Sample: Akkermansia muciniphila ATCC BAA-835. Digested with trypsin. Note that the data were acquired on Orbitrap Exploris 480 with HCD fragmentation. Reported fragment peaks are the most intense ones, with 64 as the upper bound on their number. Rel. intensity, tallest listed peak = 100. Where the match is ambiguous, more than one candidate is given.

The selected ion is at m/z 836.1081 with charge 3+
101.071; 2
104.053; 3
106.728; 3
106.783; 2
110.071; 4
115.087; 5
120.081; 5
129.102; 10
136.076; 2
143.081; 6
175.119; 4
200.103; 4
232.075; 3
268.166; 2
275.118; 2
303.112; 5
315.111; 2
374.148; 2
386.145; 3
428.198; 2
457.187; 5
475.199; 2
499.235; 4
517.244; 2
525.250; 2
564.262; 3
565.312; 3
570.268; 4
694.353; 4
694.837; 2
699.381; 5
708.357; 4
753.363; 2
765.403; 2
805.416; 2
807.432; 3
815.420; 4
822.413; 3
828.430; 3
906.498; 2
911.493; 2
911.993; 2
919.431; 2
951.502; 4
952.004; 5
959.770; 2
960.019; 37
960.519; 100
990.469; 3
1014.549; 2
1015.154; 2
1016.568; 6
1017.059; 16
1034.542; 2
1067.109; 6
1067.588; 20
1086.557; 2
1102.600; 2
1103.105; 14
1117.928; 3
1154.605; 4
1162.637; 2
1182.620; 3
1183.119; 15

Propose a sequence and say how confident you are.
1. AAGCATLPFWRGLQQVIENYLR (almost certain, 99%)

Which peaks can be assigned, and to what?
imm. Q = 101.071; a2 = 115.087; imm. F = 120.081; imm. Y = 136.076; b2 = 143.081; y1 = 175.119; b3 = 200.103; int. AGC = 232.075; a4 = 275.118; b4 = 303.112; b5 = 374.148; b6-H2O = 457.187; b6 = 475.199; y4 = 565.312; b7-H2O = 570.268; y5 = 694.353; y6 = 807.432; y7 = 906.498; y14^2+ = 911.493; y14^2+ isotope = 911.993; y15-NH3^2+ = 951.502; y15-NH3^2+ isotope = 952.004; y15^2+ = 960.019; y16^2+ = 1016.568; y18^2+ = 1102.600; y9 = 1162.637; y20^2+ = 1182.620

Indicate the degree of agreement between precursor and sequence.
A theoretical m/z of 836.1056 puts the error at +2.9 ppm.

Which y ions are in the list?
y1, y4, y5, y6, y7, y9, y14, y15, y16, y18 and y20.